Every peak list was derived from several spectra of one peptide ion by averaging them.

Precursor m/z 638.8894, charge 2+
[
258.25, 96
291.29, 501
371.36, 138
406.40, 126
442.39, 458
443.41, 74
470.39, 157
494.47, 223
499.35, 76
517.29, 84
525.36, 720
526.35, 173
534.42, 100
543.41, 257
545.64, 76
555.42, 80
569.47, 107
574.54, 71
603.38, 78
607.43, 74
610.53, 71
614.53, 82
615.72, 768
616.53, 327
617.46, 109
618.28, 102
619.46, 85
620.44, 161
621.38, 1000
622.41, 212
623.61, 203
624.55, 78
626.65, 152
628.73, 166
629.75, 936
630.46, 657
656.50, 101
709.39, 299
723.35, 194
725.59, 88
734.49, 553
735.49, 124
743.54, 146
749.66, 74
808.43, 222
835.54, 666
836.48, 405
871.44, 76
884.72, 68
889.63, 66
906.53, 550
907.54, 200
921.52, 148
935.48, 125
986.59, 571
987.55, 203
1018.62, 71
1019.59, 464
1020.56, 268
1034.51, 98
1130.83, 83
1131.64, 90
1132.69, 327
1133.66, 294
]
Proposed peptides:
1. [iTRAQ4plex]-LLATISQDK[iTRAQ4plex] [very strong]
Modified residues: an iTRAQ 4-plex tag on the N-terminus and an iTRAQ 4-plex tag on K9; Chemical formula: C51[13C]6H101N13[15N]2O17; Calculated monoisotopic mass: 1275.7642 Da; From protein: Probable plastid-lipid-associated protein 12, chloroplastic (PAP12, Q8LAP6); Location: 262-270; Organism: Arabidopsis thaliana; Residues whose order the peaks leave open: none
Peak identities: 291.29 y1+ | 406.40 y2+ | 534.42 y3+ | 621.38 y4+ | 734.49 y5+ | 835.54 y6+ | 906.53 y7+ | 1019.59 y8+ | 258.25 b1+ | 371.36 b2+ | 442.39 b3+ | 543.41 b4+ | 656.50 b5+ | 743.54 b6+ | 871.44 b7+ | 986.59 b8+ | 517.29 y3-NH3+ | 603.38 y4-H2O+ | 889.63 y7-NH3+ | 525.36 b4-H2O+ | 725.59 b6-H2O+ | 629.75 parent-H2O++ | 443.41 b3+ iso1 | 526.35 b4-H2O+ iso1 | 622.41 y4+ iso1 | 735.49 y5+ iso1 | 836.48 y6+ iso1 | 907.54 y7+ iso1 | 987.55 b8+ iso1 | 1020.56 y8+ iso1

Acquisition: In terms of species, the sample is from Arabidopsis thaliana. Fragmentation | CID. The fragment scans are low resolution (about ±0.5 m/z).